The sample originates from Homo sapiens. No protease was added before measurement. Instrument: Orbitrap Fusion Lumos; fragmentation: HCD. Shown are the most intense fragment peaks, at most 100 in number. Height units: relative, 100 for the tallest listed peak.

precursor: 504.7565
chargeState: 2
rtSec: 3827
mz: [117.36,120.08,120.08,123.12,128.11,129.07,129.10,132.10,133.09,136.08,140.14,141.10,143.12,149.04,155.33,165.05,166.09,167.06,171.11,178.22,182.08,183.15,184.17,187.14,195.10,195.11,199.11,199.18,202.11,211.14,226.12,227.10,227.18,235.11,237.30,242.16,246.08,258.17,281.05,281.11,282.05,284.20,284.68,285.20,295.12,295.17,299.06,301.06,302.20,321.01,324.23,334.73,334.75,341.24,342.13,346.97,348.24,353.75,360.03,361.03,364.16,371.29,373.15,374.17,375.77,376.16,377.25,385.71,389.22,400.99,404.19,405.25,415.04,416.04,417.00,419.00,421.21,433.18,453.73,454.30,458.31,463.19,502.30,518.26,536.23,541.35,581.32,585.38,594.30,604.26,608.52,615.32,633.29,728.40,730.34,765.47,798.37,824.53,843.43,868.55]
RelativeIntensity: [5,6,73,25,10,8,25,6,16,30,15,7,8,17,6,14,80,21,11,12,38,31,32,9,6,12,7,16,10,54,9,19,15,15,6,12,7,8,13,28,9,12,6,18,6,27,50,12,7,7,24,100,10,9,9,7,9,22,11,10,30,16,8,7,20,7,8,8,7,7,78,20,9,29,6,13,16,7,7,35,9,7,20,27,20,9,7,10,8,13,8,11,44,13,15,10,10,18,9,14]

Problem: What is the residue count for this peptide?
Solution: A total of 9 residues.

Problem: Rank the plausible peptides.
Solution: {"IPPPPPEDF": "95%"}

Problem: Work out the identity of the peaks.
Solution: 120.08 imm(F), 166.09 y1, 183.15 a2, 211.14 b2, 281.11 y2, 342.13 internal PED, 377.25 a4, 389.22 internal PPPP, 405.25 b4, 421.21 internal PPPE, 502.30 b5, 518.26 internal PPPPE, 536.23 internal PPPED, 604.26 y5, 615.32 internal PPPPPE, 633.29 internal PPPPED, 728.40 b7, 798.37 y7, 843.43 b8

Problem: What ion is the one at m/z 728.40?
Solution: Peak m/z 728.40 -> b7: the first 7 residues (IPPPPPE), charge 1+.

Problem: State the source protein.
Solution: Zyxin (ZYX, Q15942), residues 63 to 71.

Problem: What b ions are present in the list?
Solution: b2, b4, b5, b7 and b8.

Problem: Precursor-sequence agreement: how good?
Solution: The theoretical value, m/z 504.7555, yields a relative error of +2.0 ppm.